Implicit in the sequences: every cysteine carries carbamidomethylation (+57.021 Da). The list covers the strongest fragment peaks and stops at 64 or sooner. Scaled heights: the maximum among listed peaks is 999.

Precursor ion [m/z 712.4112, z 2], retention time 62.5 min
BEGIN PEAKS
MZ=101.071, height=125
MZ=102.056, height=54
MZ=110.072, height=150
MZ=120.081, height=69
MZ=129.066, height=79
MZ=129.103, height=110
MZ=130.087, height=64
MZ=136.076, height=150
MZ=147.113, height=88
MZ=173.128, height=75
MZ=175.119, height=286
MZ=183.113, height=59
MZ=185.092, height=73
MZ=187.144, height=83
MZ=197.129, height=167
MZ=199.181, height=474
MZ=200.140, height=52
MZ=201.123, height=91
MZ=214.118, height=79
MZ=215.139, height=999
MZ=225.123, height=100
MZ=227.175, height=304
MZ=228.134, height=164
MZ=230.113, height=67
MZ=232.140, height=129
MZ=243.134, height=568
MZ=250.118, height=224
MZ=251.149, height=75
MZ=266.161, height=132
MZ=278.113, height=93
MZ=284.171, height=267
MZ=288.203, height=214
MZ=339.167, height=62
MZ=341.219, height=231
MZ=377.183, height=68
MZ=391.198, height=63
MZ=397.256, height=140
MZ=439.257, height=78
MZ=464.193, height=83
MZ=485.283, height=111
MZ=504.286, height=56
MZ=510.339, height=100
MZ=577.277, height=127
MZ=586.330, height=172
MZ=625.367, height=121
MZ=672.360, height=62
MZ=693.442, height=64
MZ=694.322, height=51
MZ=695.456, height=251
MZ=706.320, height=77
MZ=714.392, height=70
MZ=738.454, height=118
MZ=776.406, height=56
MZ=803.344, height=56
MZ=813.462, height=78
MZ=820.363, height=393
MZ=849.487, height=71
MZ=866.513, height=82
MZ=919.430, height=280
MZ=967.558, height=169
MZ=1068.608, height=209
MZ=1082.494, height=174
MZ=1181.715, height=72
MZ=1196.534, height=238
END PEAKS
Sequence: EIITTQIDILHK - 99%
Elemental formula: C64H110N16O20
Precursor mass error: -0.3 ppm
Intensity explained: 39%
Cleavages seen: 10 of 11
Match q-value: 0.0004
Observed mass: 1422.808 Da
Stretches of unproven order: E1-I2
Identified fragments: 147.11 (y_1); 284.17 (y_2); 397.26 (y_3); 510.34 (y_4); 625.37 (y_5); 738.45 (y_6); 866.51 (y_7); 967.56 (y_8); 1068.61 (y_9); 243.13 (b_2); 129.10 (y_1-H2O); 130.09 (y_1-NH3); 266.16 (y_2-H2O); 849.49 (y_7-NH3); 225.12 (b_2-H2O); 439.26 (b_4-H2O); 102.06 (a_1); 215.14 (a_2); 101.07 (immonium Q); 110.07 (immonium H)

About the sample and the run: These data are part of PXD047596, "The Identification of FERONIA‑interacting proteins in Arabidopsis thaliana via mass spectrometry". Material from Arabidopsis thaliana was analysed. enzyme=trypsin. Measured on Q Exactive HF-X (HCD).